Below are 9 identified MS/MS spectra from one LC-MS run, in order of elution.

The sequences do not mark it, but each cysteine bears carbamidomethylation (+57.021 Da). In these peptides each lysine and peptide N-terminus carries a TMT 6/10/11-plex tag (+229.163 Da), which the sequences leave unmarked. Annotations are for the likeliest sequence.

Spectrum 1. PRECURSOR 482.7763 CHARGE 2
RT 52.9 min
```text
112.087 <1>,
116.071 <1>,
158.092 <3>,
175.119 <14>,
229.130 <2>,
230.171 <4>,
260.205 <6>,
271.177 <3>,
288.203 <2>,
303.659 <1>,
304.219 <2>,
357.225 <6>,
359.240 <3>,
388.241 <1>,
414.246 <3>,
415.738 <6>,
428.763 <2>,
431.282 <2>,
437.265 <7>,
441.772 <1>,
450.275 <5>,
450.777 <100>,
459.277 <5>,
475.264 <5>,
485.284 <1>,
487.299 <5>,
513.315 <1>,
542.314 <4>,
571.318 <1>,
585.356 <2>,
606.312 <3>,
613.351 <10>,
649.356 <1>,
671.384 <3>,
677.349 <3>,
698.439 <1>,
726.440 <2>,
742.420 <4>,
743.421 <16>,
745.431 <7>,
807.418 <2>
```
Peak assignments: 175.119 = y(1) +R; 288.203 = y(2) +L; 359.240 = y(3) +A; 388.241 = b(2) +GT; 459.277 = b(3) +A; 606.312 = b(4) +M[+15.9949]; 677.349 = b(5) +A; 158.092 = y(1)-17; 271.177 = y(2)-17; 513.315 = y(5)-64; 542.314 = b(4)-64; 613.351 = b(5)-64; 726.440 = b(6)-64; 431.282 = a(3); 649.356 = a(5); 450.777 = p-64^2; 112.087 = Imm-R-17; 230.171 = tag ion
What it could be:
* GTAM[+15.9949]ALR (confidence 99%)
Mass error: +0.6 ppm; Bond coverage: 5 of 6; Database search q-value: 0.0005

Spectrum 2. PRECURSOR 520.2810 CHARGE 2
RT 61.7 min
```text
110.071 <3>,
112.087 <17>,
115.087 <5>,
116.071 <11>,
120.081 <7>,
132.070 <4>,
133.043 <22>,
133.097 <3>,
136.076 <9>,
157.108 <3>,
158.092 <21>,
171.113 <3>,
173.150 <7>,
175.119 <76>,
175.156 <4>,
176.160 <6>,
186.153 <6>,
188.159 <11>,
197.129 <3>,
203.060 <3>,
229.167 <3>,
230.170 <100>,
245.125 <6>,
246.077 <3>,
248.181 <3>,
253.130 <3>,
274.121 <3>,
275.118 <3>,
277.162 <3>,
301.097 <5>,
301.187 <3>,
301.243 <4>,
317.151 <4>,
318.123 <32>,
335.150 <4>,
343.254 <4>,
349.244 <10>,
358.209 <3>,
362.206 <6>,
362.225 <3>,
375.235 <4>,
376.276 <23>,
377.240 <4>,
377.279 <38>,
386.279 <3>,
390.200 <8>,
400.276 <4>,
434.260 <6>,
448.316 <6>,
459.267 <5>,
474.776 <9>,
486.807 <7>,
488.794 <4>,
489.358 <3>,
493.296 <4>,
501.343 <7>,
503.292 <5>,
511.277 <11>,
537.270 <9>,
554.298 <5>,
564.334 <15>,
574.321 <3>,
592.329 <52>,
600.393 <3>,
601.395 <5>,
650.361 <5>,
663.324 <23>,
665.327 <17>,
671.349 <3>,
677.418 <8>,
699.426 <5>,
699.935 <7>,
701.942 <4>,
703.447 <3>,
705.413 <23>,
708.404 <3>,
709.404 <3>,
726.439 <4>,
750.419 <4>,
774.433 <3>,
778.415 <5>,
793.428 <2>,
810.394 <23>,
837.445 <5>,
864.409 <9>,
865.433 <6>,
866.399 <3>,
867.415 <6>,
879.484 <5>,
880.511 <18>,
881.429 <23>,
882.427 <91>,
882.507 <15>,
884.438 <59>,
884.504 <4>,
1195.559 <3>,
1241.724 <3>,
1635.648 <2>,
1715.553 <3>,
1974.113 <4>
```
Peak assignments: 175.119 = y(1) +R; 335.150 = y(2) +C; 663.324 = y(6); 377.240 = b(1) +F; 434.260 = b(2) +G; 592.329 = b(4) +SA; 705.413 = b(5) +I; 157.108 = y(1)-18; 158.092 = y(1)-17; 318.123 = y(2)-17; 574.321 = b(4)-18; 349.244 = a(1); 493.296 = a(3); 564.334 = a(4); 677.418 = a(5); 511.277 = p-18^2; 112.087 = Imm-R-17; 120.081 = Imm-F; 133.043 = Imm-C(cam); 230.170 = tag ion
What it could be:
* FGSAICR (confidence 98%)
Mass error: -0.9 ppm; Bond coverage: 5 of 6; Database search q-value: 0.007

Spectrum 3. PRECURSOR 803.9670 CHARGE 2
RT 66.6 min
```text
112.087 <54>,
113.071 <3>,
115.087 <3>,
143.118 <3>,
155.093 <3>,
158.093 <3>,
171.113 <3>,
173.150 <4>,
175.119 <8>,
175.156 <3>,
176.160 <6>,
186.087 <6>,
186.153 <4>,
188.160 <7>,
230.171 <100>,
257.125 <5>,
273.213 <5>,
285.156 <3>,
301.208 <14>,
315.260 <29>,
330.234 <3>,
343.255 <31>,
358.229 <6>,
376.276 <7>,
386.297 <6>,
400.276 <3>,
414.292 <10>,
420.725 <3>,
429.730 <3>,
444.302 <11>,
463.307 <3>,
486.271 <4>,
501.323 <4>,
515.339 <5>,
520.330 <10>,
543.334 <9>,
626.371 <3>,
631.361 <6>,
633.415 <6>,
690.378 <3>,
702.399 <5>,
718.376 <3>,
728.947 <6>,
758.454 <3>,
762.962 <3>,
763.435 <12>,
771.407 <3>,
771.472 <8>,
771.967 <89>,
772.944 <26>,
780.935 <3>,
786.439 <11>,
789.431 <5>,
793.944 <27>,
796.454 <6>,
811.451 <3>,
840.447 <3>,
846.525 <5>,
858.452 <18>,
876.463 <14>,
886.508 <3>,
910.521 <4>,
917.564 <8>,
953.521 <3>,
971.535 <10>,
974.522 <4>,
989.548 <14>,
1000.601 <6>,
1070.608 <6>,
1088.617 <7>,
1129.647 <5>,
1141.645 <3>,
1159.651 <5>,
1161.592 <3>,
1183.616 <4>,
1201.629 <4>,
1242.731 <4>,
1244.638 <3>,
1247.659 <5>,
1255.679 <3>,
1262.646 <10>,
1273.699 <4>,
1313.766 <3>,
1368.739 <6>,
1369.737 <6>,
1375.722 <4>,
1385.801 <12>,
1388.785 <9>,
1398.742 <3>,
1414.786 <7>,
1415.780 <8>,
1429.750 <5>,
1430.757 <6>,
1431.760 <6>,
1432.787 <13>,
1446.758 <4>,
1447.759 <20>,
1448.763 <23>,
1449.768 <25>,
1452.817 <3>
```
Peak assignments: 376.276 = y(1) +K; 463.307 = y(2) +S; 520.330 = y(3) +G; 633.415 = y(4) +L; 846.525 = y(7) +GGV; 917.564 = y(8) +A; 301.208 = b(1) +A; 414.292 = b(2) +I; 543.334 = b(3) +E; 974.522 = b(8); 1000.601 = y(9)-64; 1129.647 = y(10)-64; 1242.731 = y(11)-64; 626.371 = b(4)-64; 811.451 = b(7)-64; 910.521 = b(8)-64; 273.213 = a(1); 386.297 = a(2); 515.339 = a(3); 771.967 = p-64^2; 230.171 = tag ion
What it could be:
* AIEM[+15.9949]AGGVLGSK (confidence 90%)
Mass error: +1.8 ppm; Bond coverage: 9 of 11; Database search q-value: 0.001
Likely also present: QCTVQNSVLGIR/2 at m/z 802.44, with 175.119 = y(1); 718.376 = b(4); 758.454 = y(7); 886.508 = y(8); 1429.750 = b(11)

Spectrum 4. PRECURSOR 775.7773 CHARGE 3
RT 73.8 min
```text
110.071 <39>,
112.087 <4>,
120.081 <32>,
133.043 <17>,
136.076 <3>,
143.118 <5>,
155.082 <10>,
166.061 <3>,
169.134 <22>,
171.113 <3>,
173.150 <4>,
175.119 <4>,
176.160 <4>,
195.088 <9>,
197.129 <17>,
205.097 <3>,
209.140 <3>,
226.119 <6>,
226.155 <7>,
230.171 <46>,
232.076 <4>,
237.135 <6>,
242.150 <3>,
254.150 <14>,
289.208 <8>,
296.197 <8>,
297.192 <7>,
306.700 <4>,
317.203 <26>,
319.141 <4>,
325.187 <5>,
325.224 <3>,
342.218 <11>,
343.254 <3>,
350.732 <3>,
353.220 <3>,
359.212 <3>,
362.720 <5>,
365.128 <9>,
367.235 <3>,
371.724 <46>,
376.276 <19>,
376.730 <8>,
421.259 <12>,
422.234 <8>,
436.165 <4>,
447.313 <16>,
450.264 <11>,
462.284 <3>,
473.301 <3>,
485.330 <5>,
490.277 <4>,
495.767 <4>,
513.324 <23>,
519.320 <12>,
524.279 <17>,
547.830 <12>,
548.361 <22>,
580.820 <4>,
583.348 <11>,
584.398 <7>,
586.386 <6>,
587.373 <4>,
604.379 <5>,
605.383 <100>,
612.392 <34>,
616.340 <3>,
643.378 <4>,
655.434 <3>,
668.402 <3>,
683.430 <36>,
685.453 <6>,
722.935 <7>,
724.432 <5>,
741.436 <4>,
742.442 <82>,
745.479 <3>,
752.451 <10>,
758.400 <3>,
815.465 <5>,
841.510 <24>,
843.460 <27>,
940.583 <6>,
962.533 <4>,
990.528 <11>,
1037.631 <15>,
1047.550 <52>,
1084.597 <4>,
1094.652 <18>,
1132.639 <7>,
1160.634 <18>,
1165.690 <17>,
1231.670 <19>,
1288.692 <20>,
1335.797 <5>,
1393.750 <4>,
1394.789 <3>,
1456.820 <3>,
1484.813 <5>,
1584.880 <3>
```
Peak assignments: 376.276 = y(1) +K; 447.313 = y(2) +A; 548.361 = y(3) +T; 605.383 = y(4) +G; 742.442 = y(5) +H; 371.724 = y(5)^2; 841.510 = y(6) +V; 421.259 = y(6)^2; 940.583 = y(7) +V; 1037.631 = y(8) +P; 519.320 = y(8)^2; 1094.652 = y(9) +G; 547.830 = y(9)^2; 1165.690 = y(10) +A; 583.348 = y(10)^2; 1335.797 = y(12) +GI; 668.402 = y(12)^2; 317.203 = b(1) +S; 513.324 = b(3) +PV; 612.392 = b(4) +V; 683.430 = b(5) +A; 843.460 = b(6) +C; 990.528 = b(7) +F; 1047.550 = b(8) +G; 1160.634 = b(9) +I; 1231.670 = b(10) +A; 1288.692 = b(11) +G; 1484.813 = b(13) +PV; 587.373 = y(4)-18; 724.432 = y(5)-18; 362.720 = y(5)-18^2; 462.284 = y(7)-17^2; 289.208 = a(1); 485.330 = a(3); 584.398 = a(4); 655.434 = a(5); 815.465 = a(6); 962.533 = a(7); 1132.639 = a(9); 1456.820 = a(13); 143.118 = int VA-28; 155.082 = int GP; 169.134 = int PV-28; 171.113 = int VA; 195.088 = int HG; 197.129 = int PV; 205.097 = int FG; 209.140 = int VH-28; 226.119 = int AGP; 232.076 = int AC; 237.135 = int VH; 242.150 = int GIA; 254.150 = int GPV; 296.197 = int PVV; 325.187 = int AGPV; 353.220 = int GPVV; 365.128 = int CFG; 367.235 = int PVVA; 436.165 = int ACFG; 490.277 = int PVVHG; 110.071 = Imm-H; 120.081 = Imm-F; 133.043 = Imm-C(cam); 230.171 = tag ion
What it could be:
* SPVVACFGIAGPVVHGTAK (confidence 99%)
Mass error: +0.9 ppm; Bond coverage: 17 of 18; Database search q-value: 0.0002

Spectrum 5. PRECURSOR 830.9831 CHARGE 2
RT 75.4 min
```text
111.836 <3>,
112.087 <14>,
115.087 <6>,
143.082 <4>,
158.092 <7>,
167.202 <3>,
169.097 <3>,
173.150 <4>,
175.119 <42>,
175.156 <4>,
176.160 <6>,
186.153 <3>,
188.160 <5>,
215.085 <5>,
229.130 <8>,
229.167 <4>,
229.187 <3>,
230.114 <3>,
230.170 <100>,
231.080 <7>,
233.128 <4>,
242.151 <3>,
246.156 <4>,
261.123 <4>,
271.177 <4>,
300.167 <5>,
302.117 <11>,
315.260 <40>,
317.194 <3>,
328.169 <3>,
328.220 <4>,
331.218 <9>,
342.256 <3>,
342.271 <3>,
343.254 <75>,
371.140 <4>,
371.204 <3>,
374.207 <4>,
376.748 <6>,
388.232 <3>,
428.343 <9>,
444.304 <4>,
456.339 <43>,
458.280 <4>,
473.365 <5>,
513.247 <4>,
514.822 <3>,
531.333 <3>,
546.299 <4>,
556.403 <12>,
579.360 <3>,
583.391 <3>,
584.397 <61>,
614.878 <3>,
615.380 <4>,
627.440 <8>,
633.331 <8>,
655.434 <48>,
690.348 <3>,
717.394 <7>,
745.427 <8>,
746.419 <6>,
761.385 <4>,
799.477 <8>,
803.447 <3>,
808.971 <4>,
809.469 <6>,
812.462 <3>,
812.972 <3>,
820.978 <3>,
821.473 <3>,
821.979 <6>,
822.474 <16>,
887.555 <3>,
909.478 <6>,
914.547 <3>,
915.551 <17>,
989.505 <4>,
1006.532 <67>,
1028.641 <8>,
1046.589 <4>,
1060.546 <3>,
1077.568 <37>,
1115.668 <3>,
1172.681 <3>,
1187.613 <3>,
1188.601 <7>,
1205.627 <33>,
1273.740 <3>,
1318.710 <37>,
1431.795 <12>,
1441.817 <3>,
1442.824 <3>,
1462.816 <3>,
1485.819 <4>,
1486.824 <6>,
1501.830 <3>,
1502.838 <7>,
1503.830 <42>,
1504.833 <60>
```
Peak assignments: 175.119 = y(1) +R; 246.156 = y(2) +A; 317.194 = y(3) +A; 388.232 = y(4) +A; 546.299 = y(6) +GT; 633.331 = y(7) +S; 746.419 = y(8) +L; 909.478 = y(9) +Y; 1006.532 = y(10) +P; 1077.568 = y(11) +A; 1205.627 = y(12) +Q; 1318.710 = y(13) +L; 343.254 = b(1) +L; 456.339 = b(2) +L; 584.397 = b(3) +Q; 655.434 = b(4) +A; 915.551 = b(6) +PY; 1028.641 = b(7) +L; 1115.668 = b(8) +S; 1172.681 = b(9) +G; 1273.740 = b(10) +T; 158.092 = y(1)-17; 229.130 = y(2)-17; 300.167 = y(3)-17; 371.204 = y(4)-17; 989.505 = y(10)-17; 1060.546 = y(11)-17; 1187.613 = y(12)-18; 1188.601 = y(12)-17; 315.260 = a(1); 428.343 = a(2); 556.403 = a(3); 627.440 = a(4); 887.555 = a(6); 821.979 = p-18^2; 822.474 = p-17^2; 115.087 = int AA-28; 143.082 = int AA; 169.097 = int AP; 230.114 = int GTA; 233.128 = int PY-28; 242.151 = int LQ; 261.123 = int PY; 374.207 = int PYL; 112.087 = Imm-R-17; 230.170 = tag ion
What it could be:
* LLQAPYLSGTAAAR (confidence 99%)
Mass error: +0.3 ppm; Bond coverage: 13 of 13; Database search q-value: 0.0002

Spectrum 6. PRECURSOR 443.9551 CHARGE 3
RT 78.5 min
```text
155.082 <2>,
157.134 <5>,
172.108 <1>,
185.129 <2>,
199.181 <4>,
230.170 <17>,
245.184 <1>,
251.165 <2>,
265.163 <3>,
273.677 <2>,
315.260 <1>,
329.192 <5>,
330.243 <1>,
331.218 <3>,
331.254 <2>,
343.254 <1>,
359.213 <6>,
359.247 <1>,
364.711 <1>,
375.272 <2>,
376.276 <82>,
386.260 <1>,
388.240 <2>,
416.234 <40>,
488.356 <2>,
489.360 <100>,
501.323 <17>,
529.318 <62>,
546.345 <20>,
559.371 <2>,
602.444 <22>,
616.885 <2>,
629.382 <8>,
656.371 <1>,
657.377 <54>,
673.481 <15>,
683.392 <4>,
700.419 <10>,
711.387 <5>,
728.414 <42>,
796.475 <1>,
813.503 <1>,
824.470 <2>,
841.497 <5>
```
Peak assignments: 376.276 = y(1) +K; 489.360 = y(2) +L; 245.184 = y(2)^2; 602.444 = y(3) +L; 673.481 = y(4) +A; 359.213 = b(1) +E; 416.234 = b(2) +G; 529.318 = b(3) +L; 657.377 = b(4) +Q; 728.414 = b(5) +A; 841.497 = b(6) +L; 359.247 = y(1)-17; 711.387 = b(5)-17; 824.470 = b(6)-17; 331.218 = a(1); 388.240 = a(2); 501.323 = a(3); 629.382 = a(4); 700.419 = a(5); 813.503 = a(6); 157.134 = int AL-28; 185.129 = int AL; 230.170 = tag ion
What it could be:
* EGLQALLK (confidence 99%)
Mass error: +0.1 ppm; Bond coverage: 7 of 7; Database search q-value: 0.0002

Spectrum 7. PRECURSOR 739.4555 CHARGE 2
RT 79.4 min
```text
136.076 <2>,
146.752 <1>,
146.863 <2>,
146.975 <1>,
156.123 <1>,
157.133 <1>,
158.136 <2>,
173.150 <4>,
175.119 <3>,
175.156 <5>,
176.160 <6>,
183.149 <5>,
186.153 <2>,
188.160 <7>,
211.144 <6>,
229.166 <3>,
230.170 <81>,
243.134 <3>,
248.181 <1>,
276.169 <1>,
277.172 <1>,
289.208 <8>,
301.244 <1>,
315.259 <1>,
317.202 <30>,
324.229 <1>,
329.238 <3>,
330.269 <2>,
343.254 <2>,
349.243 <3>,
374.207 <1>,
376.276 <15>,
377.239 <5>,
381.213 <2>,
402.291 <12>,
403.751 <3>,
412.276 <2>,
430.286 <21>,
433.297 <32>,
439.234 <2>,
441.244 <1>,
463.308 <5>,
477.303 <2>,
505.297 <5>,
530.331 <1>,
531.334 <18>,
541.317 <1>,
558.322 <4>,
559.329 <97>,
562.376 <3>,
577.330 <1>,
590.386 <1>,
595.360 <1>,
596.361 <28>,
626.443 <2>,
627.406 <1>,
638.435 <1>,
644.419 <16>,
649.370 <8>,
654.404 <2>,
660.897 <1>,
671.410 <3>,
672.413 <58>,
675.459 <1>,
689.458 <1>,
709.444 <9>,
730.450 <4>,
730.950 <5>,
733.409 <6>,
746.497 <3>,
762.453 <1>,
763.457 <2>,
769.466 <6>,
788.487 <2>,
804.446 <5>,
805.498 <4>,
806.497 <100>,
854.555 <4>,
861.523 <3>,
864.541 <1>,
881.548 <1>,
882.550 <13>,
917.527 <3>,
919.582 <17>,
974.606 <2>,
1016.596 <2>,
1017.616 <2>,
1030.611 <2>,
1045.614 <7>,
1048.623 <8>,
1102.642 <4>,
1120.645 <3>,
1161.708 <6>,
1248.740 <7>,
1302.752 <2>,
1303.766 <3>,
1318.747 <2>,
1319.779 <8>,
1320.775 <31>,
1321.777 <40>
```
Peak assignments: 376.276 = y(1) +K; 433.297 = y(2) +G; 596.361 = y(3) +Y; 709.444 = y(4) +L; 806.497 = y(5) +P; 403.751 = y(5)^2; 919.582 = y(6) +L; 1048.623 = y(7) +E; 1161.708 = y(8) +L; 317.202 = b(1) +S; 430.286 = b(2) +L; 559.329 = b(3) +E; 672.413 = b(4) +L; 769.466 = b(5) +P; 882.550 = b(6) +L; 1045.614 = b(7) +Y; 1102.642 = b(8) +G; 1030.611 = y(7)-18; 412.276 = b(2)-18; 541.317 = b(3)-18; 654.404 = b(4)-18; 864.541 = b(6)-18; 289.208 = a(1); 402.291 = a(2); 531.334 = a(3); 644.419 = a(4); 854.555 = a(6); 1017.616 = a(7); 730.450 = p-18^2; 183.149 = int LP-28; 211.144 = int LP; 243.134 = int LE; 324.229 = int LPL; 374.207 = int PLY; 136.076 = Imm-Y; 230.170 = tag ion; 730.950 = p-18^2 M+1
What it could be:
* SLELPLYGK (confidence 99%)
Mass error: +0.5 ppm; Bond coverage: 8 of 8; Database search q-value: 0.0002

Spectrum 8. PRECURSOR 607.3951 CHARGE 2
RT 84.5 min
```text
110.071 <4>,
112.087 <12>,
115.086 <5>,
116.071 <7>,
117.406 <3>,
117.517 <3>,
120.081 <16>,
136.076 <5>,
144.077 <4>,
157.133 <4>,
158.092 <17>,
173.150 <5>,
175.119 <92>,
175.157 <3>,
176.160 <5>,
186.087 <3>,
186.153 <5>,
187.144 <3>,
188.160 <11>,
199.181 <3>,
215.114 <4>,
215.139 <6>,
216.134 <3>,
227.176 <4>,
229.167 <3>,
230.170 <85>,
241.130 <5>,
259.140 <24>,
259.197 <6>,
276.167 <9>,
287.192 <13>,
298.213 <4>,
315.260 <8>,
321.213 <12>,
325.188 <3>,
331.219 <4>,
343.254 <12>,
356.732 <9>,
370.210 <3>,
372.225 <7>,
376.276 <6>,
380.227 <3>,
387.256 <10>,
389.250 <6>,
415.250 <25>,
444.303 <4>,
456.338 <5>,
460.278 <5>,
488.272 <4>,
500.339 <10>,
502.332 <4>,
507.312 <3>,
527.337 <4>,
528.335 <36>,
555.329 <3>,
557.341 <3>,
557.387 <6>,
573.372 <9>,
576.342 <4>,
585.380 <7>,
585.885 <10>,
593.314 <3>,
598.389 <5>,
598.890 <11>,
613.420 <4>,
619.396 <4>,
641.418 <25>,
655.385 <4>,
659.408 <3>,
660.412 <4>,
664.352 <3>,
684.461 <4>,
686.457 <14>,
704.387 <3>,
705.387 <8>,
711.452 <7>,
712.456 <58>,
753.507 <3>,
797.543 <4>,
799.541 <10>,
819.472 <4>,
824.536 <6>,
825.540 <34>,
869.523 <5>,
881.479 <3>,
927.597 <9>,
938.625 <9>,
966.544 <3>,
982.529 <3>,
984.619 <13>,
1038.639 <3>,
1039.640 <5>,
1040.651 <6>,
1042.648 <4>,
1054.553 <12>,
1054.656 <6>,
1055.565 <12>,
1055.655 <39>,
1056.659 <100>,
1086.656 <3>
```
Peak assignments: 175.119 = y(1) +R; 276.167 = y(2) +T; 389.250 = y(3) +L; 502.332 = y(4) +L; 573.372 = y(5) +A; 686.457 = y(6) +L; 799.541 = y(7) +I; 927.597 = y(8) +Q; 287.192 = b(1) +G; 415.250 = b(2) +Q; 528.335 = b(3) +I; 641.418 = b(4) +L; 712.456 = b(5) +A; 825.540 = b(6) +L; 938.625 = b(7) +L; 158.092 = y(1)-17; 259.140 = y(2)-17; 372.225 = y(3)-17; 259.197 = a(1); 387.256 = a(2); 500.339 = a(3); 613.420 = a(4); 684.461 = a(5); 797.543 = a(6); 598.389 = p-18^2; 187.144 = int LT-28; 199.181 = int IL-28; 215.139 = int LT; 227.176 = int IL; 298.213 = int ILA; 112.087 = Imm-R-17; 230.170 = tag ion
What it could be:
* GQILALLTR (confidence 99%)
Mass error: -0.0 ppm; Bond coverage: 8 of 8; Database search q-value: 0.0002

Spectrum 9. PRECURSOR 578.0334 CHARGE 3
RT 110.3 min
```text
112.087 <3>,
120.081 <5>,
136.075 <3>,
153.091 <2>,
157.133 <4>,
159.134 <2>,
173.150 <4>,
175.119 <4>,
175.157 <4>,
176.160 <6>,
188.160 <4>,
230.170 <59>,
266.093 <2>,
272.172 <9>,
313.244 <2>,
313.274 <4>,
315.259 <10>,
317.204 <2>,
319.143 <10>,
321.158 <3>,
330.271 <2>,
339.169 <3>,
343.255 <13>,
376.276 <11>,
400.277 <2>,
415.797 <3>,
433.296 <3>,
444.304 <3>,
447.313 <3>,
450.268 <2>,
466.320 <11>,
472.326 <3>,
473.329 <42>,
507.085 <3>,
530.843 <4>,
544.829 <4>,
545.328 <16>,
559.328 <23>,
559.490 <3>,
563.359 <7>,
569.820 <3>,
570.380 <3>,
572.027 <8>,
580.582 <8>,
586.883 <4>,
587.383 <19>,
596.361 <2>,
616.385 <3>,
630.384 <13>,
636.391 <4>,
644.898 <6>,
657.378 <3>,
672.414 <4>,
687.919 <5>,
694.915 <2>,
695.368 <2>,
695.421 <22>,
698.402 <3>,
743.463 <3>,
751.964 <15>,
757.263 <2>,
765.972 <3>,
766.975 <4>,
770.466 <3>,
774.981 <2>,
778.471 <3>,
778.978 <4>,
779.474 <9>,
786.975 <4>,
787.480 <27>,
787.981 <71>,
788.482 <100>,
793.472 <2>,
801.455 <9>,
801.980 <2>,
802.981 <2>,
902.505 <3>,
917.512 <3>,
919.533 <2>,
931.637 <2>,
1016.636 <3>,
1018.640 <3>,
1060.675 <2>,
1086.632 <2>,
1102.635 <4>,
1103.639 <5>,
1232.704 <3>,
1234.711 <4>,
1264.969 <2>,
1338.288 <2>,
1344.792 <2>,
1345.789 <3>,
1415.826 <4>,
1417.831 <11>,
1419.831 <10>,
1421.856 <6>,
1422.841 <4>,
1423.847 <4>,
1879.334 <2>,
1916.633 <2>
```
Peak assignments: 376.276 = y(1) +K; 473.329 = y(2) +P; 415.797 = y(3)^2 +K; 931.637 = y(4) +T; 466.320 = y(4)^2; 1060.675 = y(5) +E; 530.843 = y(5)^2; 587.383 = y(6)^2 +L; 644.898 = y(7)^2 +D; 695.421 = y(8)^2 +T; 343.255 = b(1) +L; 444.304 = b(2) +T; 559.328 = b(3) +D; 672.414 = b(4) +L; 801.455 = b(5) +E; 902.505 = b(6) +T; 630.384 = b(7)^2 +K; 636.391 = y(7)-17^2; 315.259 = a(1); 572.027 = p-18^3; 230.170 = tag ion
What it could be:
* LTDLETKPK (confidence 99%)
Mass error: +1.9 ppm; Bond coverage: 8 of 8; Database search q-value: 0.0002

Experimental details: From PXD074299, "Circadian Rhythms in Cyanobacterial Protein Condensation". The sample was sourced from Synechococcus elongatus PCC 7942 = FACHB-805. Sample conditions: strain: PCC 7942; time: dusk; extract: insoluble pellet fraction. Peptides were generated by digestion with trypsin. MS instrument: Orbitrap Fusion Lumos | fragmentation: HCD.